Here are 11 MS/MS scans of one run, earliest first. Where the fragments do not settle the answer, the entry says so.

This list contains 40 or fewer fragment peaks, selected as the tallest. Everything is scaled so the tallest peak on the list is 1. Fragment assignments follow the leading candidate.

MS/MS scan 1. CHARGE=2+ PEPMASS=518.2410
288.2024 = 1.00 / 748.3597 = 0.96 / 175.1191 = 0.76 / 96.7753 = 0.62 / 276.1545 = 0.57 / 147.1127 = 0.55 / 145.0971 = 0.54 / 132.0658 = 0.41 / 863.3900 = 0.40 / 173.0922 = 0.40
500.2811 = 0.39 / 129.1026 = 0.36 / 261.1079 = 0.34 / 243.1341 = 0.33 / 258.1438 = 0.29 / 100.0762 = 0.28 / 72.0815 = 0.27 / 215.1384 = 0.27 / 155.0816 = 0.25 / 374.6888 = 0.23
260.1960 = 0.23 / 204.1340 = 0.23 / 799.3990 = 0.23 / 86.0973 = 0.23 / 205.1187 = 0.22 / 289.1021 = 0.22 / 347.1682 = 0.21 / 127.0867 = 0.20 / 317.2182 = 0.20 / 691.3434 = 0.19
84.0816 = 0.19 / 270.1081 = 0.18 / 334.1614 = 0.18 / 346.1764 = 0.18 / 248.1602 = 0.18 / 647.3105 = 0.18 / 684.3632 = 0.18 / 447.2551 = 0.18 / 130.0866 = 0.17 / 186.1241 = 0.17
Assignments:
147.1127	y(1) +K
248.1602	y(2) +T
447.2551	y(4) +AQ
691.3434	y(6) +PM[Oxidation]
346.1764	y(6) 2+
748.3597	y(7) +G
374.6888	y(7) 2+
863.3900	y(8) +D
173.0922	b(2) +AT
129.1026	y(1)-H2O
130.0866	y(1)-NH3
684.3632	y(7)-CH4SO
799.3990	y(8)-CH4SO
155.0816	b(2)-H2O
270.1081	b(3)-H2O
145.0971	a(2)
84.0816	Imm-K-NH3
Candidates, best first:
  ATDGPM[Oxidation]AQTK - 0.99
Mods: oxidation on M6
Formula: C41H70N12O17S
Calculated monoisotopic mass: 1034.4703 Da
Precursor mass error: -2.7 ppm
Neutral mass: 1034.467 Da
Peptide ends: one end was not made by the enzyme

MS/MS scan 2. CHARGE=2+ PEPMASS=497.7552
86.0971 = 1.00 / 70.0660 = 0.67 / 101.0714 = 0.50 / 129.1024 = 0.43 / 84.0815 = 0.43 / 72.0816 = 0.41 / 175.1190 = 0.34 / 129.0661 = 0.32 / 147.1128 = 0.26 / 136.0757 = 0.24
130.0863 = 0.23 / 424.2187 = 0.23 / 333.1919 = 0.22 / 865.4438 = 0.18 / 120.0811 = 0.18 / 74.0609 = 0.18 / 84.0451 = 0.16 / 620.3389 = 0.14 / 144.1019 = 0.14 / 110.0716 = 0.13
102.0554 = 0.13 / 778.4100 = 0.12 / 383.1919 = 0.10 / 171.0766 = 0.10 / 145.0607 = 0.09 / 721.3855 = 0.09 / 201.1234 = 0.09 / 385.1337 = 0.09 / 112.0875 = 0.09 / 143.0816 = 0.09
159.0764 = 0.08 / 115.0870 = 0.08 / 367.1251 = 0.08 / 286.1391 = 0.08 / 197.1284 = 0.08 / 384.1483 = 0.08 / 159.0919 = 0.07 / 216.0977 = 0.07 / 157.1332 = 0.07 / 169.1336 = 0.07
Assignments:
147.1128	y(1) +K
333.1919	y(2) +W
620.3389	y(5) +SSI
721.3855	y(6) +T
778.4100	y(7) +G
865.4438	y(8) +S
129.0661	b(2) +GA
216.0977	b(3) +S
129.1024	y(1)-H2O
130.0863	y(1)-NH3
424.2187	y(8)-H2O 2+
101.0714	a(2)
145.0607	internal-SG
159.0764	internal-AS
201.1234	internal-SI
74.0609	Imm-T
84.0815	Imm-K-NH3
86.0971	Imm-L/I
159.0919	Imm-W
Candidates, best first:
  GASGTSSIWK as its M+1 isotope - 0.99
Mods: none
Formula: C43H68N12O15
Calculated monoisotopic mass: 992.4927 Da
Neutral mass: 993.496 Da (M+1 peak)

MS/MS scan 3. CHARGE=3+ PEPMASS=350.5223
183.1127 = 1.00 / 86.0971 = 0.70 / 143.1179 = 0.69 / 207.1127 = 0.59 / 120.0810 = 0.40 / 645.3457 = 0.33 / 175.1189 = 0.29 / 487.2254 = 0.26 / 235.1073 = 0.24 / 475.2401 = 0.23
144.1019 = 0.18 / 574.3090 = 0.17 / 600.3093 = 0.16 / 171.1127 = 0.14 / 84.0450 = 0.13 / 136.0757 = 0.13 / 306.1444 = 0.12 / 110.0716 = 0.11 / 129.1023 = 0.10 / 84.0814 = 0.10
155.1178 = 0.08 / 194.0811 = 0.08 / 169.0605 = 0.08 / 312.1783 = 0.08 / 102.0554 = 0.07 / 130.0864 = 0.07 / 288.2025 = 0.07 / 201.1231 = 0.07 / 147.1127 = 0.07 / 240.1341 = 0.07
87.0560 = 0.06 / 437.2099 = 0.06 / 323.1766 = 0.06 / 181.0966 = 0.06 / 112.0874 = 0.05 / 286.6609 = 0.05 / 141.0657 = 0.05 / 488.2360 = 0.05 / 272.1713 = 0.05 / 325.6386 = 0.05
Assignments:
175.1189	y(1) +R
312.1783	y(2) +H
475.2401	y(3) +Y
574.3090	y(4) +V
645.3457	y(5) +A
323.1766	y(5) 2+
171.1127	b(2) +AV
240.1341	b(3)-H2O
143.1179	a(2)
306.1444	internal-SFA
110.0716	Imm-H
112.0874	Imm-R-NH3
120.0810	Imm-F
136.0757	Imm-Y
Candidates, best first:
  AVSFAVYHR - 0.99
Mods: none
Formula: C49H72N14O12
Calculated monoisotopic mass: 1048.5454 Da
Precursor mass error: -0.3 ppm
Neutral mass: 1048.545 Da
Peptide ends: one end was not made by the enzyme

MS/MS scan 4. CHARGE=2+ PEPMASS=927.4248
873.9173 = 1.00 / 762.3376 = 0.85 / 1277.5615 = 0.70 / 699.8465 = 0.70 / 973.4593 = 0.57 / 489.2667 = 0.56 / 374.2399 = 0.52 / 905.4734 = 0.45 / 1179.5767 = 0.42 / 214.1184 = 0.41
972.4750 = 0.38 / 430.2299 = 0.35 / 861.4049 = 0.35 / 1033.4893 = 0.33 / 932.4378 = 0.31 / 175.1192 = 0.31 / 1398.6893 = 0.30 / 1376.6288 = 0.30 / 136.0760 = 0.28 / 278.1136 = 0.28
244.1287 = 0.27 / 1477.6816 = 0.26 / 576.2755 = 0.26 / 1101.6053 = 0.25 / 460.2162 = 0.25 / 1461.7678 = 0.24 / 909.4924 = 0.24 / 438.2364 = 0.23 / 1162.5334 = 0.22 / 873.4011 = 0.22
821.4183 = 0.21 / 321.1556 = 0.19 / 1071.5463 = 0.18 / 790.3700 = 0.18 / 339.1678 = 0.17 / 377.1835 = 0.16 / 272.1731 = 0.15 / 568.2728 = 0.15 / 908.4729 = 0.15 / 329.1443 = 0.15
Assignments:
576.2755	y(6)
762.3376	y(8) +GE
861.4049	y(9) +V
932.4378	y(10) +A
1033.4893	y(11) +T
1162.5334	y(12) +E
1277.5615	y(13) +D
1376.6288	y(14) +V
1477.6816	y(15) +T
214.1184	b(2) +VN
377.1835	b(3) +Y
460.2162	b(4)-H2O
136.0760	Imm-Y
Candidates, best first:
  VNYTVDETAVGEGGSARE - 0.90
Mods: none
Formula: C76H120N22O32
Calculated monoisotopic mass: 1852.8439 Da
Precursor mass error: -4.8 ppm
Neutral mass: 1852.835 Da
Peptide ends: one end was not made by the enzyme

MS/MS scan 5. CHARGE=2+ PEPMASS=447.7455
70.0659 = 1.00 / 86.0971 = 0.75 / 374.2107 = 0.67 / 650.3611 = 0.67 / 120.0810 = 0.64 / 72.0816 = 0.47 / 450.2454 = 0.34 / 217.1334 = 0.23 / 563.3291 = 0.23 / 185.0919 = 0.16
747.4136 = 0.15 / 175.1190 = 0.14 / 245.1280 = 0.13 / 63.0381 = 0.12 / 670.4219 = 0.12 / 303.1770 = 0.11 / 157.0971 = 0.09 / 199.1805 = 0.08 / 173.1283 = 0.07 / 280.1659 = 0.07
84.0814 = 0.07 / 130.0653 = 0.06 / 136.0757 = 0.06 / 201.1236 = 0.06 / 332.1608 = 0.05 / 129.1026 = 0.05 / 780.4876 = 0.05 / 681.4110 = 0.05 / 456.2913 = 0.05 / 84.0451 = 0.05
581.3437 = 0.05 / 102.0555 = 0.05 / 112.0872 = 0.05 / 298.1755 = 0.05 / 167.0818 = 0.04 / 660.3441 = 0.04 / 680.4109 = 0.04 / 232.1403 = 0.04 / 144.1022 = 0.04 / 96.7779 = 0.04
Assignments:
175.1190	y(1) +R
232.1403	y(2) +G
303.1770	y(3) +A
450.2454	y(4) +F
563.3291	y(5) +L
650.3611	y(6) +S
747.4136	y(7) +P
374.2107	y(7) 2+
245.1280	b(2) +FP
332.1608	b(3) +S
217.1334	a(2)
157.0971	internal-PS-CO
167.0818	internal-PS-H2O
173.1283	internal-SL-CO
185.0919	internal-PS
201.1236	internal-SL
280.1659	internal-PSL-H2O
298.1755	internal-PSL
70.0659	Imm-P
86.0971	Imm-L/I
112.0872	Imm-R-NH3
120.0810	Imm-F
Candidates, best first:
  FPSLFAGR - 0.99
Mods: none
Formula: C43H63N11O10
Calculated monoisotopic mass: 893.4759 Da
Precursor mass error: +0.6 ppm
Neutral mass: 893.476 Da
Peptide ends: one end was not made by the enzyme

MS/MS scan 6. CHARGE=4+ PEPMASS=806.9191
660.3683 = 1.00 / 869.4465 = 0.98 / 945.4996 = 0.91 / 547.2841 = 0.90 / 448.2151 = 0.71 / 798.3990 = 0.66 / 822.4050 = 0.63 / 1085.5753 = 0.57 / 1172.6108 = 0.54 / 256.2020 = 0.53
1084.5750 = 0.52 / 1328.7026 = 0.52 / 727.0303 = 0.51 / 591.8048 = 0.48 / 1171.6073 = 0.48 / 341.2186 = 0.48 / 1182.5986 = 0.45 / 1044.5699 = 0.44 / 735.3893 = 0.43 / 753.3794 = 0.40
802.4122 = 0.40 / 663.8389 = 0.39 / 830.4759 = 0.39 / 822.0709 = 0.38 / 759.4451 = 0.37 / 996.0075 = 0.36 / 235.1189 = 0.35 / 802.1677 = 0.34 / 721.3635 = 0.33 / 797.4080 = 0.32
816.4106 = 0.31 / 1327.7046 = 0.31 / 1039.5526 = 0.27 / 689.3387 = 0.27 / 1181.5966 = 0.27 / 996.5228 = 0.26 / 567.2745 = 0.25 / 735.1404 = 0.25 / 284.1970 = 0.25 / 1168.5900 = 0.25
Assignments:
448.2151	y(4)
547.2841	y(5) +V
660.3683	y(6) +I
830.4759	y(8) +AV
945.4996	y(9) +D
1044.5699	y(10) +V
284.1970	internal-AVI
Candidates, best first:
  EGVPHTVIVDNAGGHLMQHGQVDAVIVGTDR as its M+3 isotope - 0.70
  EGVPHTVIVDNAGGHLMQ[Deamidated]HGQVDAVIVGTDR as its M+2 isotope - 0.10
  EGVPHTVIVDN[Deamidated]AGGHLMQHGQVDAVIVGTDR as its M+2 isotope - 0.05
The extra dalton could be deamidation or an isotope peak.
Neutral mass: 3223.647 Da (M+3 peak)

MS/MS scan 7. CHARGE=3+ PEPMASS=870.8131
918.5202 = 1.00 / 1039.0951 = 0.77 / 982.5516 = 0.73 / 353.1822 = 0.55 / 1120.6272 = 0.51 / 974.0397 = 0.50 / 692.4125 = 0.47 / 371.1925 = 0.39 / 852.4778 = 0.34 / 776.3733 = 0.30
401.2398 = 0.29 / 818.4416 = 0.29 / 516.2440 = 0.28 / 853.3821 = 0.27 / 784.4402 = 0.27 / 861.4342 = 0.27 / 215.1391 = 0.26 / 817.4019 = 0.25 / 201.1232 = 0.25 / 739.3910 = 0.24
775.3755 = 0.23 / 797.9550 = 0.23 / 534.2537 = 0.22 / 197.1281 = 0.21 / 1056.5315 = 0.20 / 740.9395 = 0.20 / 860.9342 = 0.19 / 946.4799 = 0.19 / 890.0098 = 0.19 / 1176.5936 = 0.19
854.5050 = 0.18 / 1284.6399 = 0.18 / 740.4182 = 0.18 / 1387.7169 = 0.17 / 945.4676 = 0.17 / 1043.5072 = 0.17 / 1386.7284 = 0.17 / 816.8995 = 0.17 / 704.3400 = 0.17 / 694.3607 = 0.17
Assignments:
797.9550	y(15) 2+
854.5050	y(16) 2+ +I
890.0098	y(17) 2+ +A
918.5202	y(18) 2+ +G
982.5516	y(19) 2+ +Q
1039.0951	y(20) 2+ +L
1120.6272	y(21) 2+ +Y
371.1925	b(3) +ELQ
534.2537	b(4) +Y
974.0397	y(19)-NH3 2+
353.1822	b(3)-H2O
516.2440	b(4)-H2O
946.4799	b(16)-NH3 2+
215.1391	a(2)
Candidates, best first:
  ELQYLQGAIDEPK[Carbamidomethyl]RPLAAIVGGSK - 0.20
  ELQYLQGAIDE[Carbamidomethyl]PKRPLAAIVGGSK - 0.10
Same sequence; the site is what is uncertain.
Neutral mass: 2609.417 Da

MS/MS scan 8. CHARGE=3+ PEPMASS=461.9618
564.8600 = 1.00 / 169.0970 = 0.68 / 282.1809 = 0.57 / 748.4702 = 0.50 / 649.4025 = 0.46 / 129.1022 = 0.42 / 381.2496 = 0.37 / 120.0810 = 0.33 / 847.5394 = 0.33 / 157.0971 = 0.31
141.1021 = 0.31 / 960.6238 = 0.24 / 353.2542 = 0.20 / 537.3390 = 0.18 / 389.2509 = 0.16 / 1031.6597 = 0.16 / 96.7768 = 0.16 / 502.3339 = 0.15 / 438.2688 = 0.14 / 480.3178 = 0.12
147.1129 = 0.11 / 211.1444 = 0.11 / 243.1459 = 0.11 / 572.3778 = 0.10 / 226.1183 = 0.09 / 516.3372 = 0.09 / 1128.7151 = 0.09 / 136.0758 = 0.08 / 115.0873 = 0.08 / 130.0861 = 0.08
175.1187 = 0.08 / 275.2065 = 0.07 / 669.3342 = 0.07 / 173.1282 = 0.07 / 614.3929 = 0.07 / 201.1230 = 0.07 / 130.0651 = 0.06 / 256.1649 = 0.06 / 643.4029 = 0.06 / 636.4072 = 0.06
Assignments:
147.1129	y(1) +K
275.2065	y(2) +K
389.2509	y(3) +N
502.3339	y(4) +L
649.4025	y(5) +F
748.4702	y(6) +V
847.5394	y(7) +V
960.6238	y(8) +L
1031.6597	y(9) +A
516.3372	y(9) 2+
1128.7151	y(10) +P
564.8600	y(10) 2+
614.3929	y(11) 2+ +V
157.0971	b(2) +VG
256.1649	b(3) +V
537.3390	b(6) +PAL
636.4072	b(7) +V
130.0861	y(1)-NH3
129.1022	a(2)
141.1021	internal-PA-CO
169.0970	internal-PA
243.1459	internal-NK
282.1809	internal-PAL
381.2496	internal-VPAL
480.3178	internal-PALVV
120.0810	Imm-F
Candidates, best first:
  VGVPALVVFLNKK - 0.99
Mods: none
Formula: C67H114N16O15
Calculated monoisotopic mass: 1382.8650 Da
Precursor mass error: -1.0 ppm
Neutral mass: 1382.864 Da
Peptide ends: one end was not made by the enzyme

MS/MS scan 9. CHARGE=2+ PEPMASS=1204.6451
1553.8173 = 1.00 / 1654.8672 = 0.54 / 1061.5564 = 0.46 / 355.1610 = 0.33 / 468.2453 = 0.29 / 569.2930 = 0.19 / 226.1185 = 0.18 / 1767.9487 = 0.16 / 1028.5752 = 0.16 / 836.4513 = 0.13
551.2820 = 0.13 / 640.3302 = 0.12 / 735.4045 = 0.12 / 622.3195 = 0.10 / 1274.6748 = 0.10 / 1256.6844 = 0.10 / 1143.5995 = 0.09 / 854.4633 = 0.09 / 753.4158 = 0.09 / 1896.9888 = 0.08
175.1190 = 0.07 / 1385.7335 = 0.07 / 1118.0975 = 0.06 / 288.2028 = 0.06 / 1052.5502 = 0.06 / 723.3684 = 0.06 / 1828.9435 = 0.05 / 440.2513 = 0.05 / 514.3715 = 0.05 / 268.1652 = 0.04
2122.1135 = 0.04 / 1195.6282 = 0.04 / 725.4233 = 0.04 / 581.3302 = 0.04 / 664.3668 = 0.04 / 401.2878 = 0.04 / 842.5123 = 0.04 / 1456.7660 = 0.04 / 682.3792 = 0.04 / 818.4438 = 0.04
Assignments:
175.1190	y(1) +R
288.2028	y(2) +L
401.2878	y(3) +I
514.3715	y(4) +L
842.5123	y(7) +KAE
1385.7335	y(12)
1456.7660	y(13) +A
1553.8173	y(14) +P
1654.8672	y(15) +T
1767.9487	y(16) +I
1896.9888	y(17) +E
2122.1135	y(19) +PQ
1061.5564	y(19) 2+
1118.0975	y(20) 2+ +L
640.3302	b(6)
753.4158	b(7) +I
854.4633	b(8) +T
1052.5502	y(19)-H2O 2+
268.1652	b(3)-H2O
622.3195	b(6)-H2O
735.4045	b(7)-H2O
836.4513	b(8)-H2O
1195.6282	prec-NH3 2+
226.1185	internal-PQ
355.1610	internal-PQE
468.2453	internal-LPQE
Candidates, best first:
  ATLPQEITPADLDAEKAELILR as its M+1 isotope - 0.90
Mods: none
Formula: C106H179N27O36
Calculated monoisotopic mass: 2406.3006 Da
Neutral mass: 2407.276 Da (M+1 peak)

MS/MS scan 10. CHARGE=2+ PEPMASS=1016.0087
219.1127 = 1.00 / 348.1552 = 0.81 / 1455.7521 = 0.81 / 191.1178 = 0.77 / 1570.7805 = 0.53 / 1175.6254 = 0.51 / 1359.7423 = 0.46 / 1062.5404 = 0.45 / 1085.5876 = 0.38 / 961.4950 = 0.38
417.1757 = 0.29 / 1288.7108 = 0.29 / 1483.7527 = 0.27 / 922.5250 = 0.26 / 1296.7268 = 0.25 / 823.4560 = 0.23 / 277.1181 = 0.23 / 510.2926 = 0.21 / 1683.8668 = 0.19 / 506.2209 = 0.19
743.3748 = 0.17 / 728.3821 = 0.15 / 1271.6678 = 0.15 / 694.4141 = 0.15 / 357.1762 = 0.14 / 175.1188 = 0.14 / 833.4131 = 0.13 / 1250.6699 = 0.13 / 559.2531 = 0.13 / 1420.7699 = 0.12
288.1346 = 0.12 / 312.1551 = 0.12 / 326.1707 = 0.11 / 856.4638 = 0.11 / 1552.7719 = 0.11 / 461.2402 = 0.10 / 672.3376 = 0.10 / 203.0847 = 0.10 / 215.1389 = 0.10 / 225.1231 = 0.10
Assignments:
1483.7527	y(12)
1570.7805	y(13) +S
1683.8668	y(14) +L
219.1127	b(2) +AF
348.1552	b(3) +E
461.2402	b(4) +L
1552.7719	y(13)-H2O
191.1178	a(2)
Candidates, best first:
  AFELSPSWYVEALN[Deamidated]YIK - 0.65
Neutral mass: 2030.003 Da

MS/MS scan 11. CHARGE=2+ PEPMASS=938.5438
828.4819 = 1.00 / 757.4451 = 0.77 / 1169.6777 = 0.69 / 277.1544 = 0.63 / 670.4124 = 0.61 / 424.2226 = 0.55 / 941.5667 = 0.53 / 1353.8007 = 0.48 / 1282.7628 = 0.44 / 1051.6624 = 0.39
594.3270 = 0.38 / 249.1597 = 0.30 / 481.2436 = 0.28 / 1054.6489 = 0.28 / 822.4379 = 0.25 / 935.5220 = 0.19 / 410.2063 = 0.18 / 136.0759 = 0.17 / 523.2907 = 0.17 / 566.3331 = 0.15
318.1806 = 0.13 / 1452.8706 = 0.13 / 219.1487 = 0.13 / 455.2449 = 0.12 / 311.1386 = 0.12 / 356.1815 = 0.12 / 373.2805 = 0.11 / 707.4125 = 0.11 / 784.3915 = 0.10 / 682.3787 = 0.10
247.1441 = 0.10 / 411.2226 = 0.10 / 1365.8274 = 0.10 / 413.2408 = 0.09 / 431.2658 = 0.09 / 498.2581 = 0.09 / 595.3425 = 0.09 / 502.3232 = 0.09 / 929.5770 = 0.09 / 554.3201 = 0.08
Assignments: -
Candidates, best first: unidentified
Neutral mass: 1875.073 Da

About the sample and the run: Proteolysis: trypsin. Measured on Q Exactive (HCD).